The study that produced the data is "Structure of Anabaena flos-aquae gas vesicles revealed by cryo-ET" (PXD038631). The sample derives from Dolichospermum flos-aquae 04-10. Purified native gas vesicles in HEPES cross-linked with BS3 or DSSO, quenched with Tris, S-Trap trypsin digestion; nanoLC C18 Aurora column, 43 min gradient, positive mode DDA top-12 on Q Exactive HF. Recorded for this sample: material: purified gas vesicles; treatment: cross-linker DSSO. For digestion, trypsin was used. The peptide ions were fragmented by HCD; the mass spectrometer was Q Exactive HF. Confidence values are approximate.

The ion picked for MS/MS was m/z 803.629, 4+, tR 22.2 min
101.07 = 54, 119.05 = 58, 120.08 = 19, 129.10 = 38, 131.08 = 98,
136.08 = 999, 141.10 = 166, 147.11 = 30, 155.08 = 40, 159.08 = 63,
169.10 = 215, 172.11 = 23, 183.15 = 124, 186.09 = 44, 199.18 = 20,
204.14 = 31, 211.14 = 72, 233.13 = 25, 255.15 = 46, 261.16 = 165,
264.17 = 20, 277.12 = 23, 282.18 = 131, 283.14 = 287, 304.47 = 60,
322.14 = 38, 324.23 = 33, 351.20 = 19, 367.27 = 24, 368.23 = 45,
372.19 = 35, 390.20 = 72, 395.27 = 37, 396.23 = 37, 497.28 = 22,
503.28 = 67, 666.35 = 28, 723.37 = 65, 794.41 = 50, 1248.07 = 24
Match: APILSDSSCKSAYPGQITSNM[+15.9949]FCAGYLEGGK
Confidence: fair
Not ruled out: APILSDSSCKSAYP[+15.9949]GQITSNMFCAGYLEGGK, speculative
The fragments leave the site open.
Protein match: Serine protease 1 (PRSS1, P00760) | Residues: 163-193
Peak annotations under the best match: 136.08 [immonium Y]; 283.14 [int PGQ]; 169.10 [b2]; 141.10 [a2]; 261.16 [y3]; 282.18 [b3]; 183.15 [int PI-CO]; 131.08 [y3 2+]; 390.20 [y4]; 211.14 [int PI]; 503.28 [y5]; 723.37 [y7]; 159.08 [int SA]; 101.07 [immonium Q]; 794.41 [y8]; 186.09 [int GQ]; 155.08 [int PG]; 129.10 [y1-H2O]; 322.14 [int SAY]; 395.27 [b4]; 396.23 [int PGQI]; 372.19 [y4-H2O]; 324.23 [int PIL]; 204.14 [y2]; 147.11 [y1]; 666.35 [y6]; 367.27 [a4]; 497.28 [int PGQIT]; 264.17 [b3-H2O]; 120.08 [immonium F]